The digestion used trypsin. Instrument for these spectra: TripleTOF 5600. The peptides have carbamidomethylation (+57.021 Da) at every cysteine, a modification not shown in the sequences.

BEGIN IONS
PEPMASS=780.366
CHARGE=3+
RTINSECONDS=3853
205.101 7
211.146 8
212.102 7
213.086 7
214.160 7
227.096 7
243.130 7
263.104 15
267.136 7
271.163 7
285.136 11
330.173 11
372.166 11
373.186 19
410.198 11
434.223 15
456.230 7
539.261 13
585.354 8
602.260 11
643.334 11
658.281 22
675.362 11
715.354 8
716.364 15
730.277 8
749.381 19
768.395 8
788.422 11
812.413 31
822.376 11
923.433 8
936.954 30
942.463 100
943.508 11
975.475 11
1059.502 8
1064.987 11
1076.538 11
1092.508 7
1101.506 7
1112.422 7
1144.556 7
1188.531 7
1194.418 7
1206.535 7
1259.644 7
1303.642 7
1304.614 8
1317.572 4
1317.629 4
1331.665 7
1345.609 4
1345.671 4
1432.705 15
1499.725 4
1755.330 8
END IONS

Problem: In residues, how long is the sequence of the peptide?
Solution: Residue count: 19.

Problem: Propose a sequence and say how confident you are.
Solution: GFFDPNTQENLTYHQLMQR, probability 99%

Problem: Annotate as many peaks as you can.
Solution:
- y3+, 434.223
- y5+, 675.362
- y6+, 812.413
- y7+, 975.475
- y8+, 1076.538
- y10+, 1303.642
- y11+, 1432.705
- y15++, 936.954
- b2+, 205.101
- y8-NH3+, 1059.502
- y10-H2O++, 643.334

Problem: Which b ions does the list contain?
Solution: b2.

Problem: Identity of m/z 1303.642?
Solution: It is y10+ at m/z 1303.642: the last 10 residues (NLTYHQLMQR), charge 1+.

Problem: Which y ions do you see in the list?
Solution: y3, y5, y6, y7, y8, y10, y11 and y15.

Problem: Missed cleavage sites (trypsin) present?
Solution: No missed cleavages.